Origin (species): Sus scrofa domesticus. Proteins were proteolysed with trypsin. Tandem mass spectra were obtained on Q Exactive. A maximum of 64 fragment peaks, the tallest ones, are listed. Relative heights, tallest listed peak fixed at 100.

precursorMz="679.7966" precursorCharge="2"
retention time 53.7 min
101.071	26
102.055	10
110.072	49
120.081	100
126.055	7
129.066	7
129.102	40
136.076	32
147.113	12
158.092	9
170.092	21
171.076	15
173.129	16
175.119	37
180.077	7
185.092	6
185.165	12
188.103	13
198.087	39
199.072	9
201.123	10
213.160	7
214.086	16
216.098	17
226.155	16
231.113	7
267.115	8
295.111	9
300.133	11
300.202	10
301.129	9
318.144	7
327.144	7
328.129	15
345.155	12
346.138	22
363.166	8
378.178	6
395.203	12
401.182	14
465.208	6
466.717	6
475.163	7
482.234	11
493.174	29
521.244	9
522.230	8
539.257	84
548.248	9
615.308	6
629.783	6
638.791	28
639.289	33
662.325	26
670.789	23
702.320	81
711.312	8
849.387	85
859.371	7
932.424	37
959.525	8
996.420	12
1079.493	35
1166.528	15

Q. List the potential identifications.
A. QSFM[Oxidation]FYGSGYR - very high, 99%

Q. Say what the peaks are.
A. 175.119 -> y1 +R | 395.203 -> y3 +GY | 482.234 -> y4 +S | 539.257 -> y5 +G | 702.320 -> y6 +Y | 849.387 -> y7 +F | 996.420 -> y8 +M[Oxidation] | 216.098 -> b2 +QS | 363.166 -> b3 +F | 158.092 -> y1-NH3 | 378.178 -> y3-NH3 | 465.208 -> y4-NH3 | 521.244 -> y5-H2O | 522.230 -> y5-NH3 | 932.424 -> y8-CH4SO | 1079.493 -> y9-CH4SO | 1166.528 -> y10-CH4SO | 198.087 -> b2-H2O | 199.072 -> b2-NH3 | 345.155 -> b3-H2O | 346.138 -> b3-NH3 | 493.174 -> b4-NH3 | 101.071 -> a1 | 188.103 -> a2 | 670.789 -> p-H2O++ | 267.115 -> internal FM[Oxidation]-CO | 295.111 -> internal FM[Oxidation] | 120.081 -> immonium F | 136.076 -> immonium Y